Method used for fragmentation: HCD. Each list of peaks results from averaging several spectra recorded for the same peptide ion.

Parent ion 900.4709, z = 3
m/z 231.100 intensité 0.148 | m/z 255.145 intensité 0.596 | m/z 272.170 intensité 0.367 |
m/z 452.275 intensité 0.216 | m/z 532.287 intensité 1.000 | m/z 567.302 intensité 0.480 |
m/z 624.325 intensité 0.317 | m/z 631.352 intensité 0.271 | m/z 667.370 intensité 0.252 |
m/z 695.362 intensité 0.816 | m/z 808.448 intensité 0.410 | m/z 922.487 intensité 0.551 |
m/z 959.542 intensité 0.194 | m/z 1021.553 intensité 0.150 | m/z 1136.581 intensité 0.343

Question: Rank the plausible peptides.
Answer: [iTRAQ8plex]-FDGALNVDVTEFQTNLVPYPR
Probability: 99%
Other contenders: none

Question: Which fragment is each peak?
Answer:
231.10,internal TE
255.15,y2-NH3
272.17,y2
452.28,b1
532.29,y4
567.30,b2
624.33,b3
631.35,y5
667.37,a4
695.36,b4
808.45,b5
922.49,b6
1021.55,b7
1136.58,b8

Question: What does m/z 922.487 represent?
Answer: At m/z 922.487: b6, corresponding to the first 6 residues (FDGALN), charge 1+.

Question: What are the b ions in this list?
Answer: b1, b2, b3, b4, b5, b6, b7 and b8.